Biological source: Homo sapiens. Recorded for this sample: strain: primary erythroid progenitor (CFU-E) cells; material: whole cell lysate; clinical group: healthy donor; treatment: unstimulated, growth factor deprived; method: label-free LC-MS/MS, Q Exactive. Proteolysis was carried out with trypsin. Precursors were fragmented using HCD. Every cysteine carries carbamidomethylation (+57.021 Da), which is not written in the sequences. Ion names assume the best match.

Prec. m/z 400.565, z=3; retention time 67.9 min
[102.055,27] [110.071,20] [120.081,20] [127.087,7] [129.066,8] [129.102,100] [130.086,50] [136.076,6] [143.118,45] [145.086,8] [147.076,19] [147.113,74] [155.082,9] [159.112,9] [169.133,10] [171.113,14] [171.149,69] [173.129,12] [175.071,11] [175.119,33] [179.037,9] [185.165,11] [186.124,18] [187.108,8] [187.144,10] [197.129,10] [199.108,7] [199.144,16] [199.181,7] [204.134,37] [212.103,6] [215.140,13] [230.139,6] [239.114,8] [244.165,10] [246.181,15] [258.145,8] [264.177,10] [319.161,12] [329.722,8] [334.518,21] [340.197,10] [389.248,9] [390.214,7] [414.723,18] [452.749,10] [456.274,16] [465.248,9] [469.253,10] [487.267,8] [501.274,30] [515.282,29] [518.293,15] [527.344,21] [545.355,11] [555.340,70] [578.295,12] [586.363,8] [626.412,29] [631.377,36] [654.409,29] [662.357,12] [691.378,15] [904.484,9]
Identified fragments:
y1 +K: 147.11
y2 +G: 204.13
y3 +D: 319.16
y5 +PV: 515.28
y5²⁺: 258.15
y6 +F: 662.36
y9 +GGK: 904.48
y9²⁺: 452.75
y10²⁺ +P: 501.27
y10³⁺: 334.52
b2 +VV: 199.14
y1-H2O: 129.10
y1-NH3: 130.09
y2-H2O: 186.12
y2-NH3: 187.11
a2: 171.15
int. PGG: 212.10
int. PGGK: 340.20
int. GGKF: 390.21
int. PGGKF: 487.27
immonium F: 120.08
Proposed peptide: VVPGGKFPVDGK, very high, 99%
Chemical formula: C56H90N14O15 | Explained intensity: 45% | Bonds covered: 7 of 11